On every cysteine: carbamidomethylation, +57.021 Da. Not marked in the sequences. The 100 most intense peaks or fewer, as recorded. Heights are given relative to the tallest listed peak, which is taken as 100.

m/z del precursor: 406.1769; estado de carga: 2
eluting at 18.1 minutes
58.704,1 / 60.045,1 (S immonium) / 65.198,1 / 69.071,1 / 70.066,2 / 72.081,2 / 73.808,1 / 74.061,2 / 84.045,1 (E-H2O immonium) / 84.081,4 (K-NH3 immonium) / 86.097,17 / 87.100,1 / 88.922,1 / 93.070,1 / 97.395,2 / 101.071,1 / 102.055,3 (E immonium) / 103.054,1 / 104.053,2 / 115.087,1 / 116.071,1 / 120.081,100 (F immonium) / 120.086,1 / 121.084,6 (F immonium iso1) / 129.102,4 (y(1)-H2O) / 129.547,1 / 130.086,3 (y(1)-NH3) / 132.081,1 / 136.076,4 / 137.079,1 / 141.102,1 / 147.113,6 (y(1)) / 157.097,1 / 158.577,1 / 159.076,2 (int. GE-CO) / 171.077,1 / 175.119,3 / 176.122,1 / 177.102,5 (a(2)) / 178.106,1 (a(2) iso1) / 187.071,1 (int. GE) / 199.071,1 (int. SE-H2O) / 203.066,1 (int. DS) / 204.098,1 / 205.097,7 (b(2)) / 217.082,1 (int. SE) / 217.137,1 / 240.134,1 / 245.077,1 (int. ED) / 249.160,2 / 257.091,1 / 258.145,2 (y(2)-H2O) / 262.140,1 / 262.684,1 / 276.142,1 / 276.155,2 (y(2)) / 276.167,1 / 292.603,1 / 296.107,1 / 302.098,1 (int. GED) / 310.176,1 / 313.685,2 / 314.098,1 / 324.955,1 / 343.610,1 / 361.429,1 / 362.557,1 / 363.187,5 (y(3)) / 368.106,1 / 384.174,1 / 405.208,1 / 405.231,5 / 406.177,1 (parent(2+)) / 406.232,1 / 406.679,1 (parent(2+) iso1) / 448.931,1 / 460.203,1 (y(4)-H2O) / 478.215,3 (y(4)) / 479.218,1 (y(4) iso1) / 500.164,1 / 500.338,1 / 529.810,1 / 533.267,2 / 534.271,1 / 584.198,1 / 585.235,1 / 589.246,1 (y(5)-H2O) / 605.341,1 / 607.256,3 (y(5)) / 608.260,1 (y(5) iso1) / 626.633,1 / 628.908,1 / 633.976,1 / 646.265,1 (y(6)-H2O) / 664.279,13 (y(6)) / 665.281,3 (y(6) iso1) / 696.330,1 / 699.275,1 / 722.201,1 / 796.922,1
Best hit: FGEDSEK - 99%
PTMs: none
Elemental formula: C34H50N8O15
Theoretical neutral mass: 810.3396 Da
Precursor mass error: -0.4 ppm
Backbone bonds with an ion: 6 of 6
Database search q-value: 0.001
From protein: Histidine kinase/HSP90-like ATPase domain-containing protein (PLOB_00026159, A0ABN8NRC1)
Protein positions: 675-681
Organism: Porites lobata
Observed mass: 810.339 Da

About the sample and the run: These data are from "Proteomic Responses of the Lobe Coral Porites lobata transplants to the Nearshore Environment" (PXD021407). Species sampled: Porites lobata. Sample details: material: coral fragment; extract: host S9 post-mitochondrial protein fraction, tryptic digest. Protein digestion was performed with trypsin. Instrument: Q Exactive; fragmentation: HCD.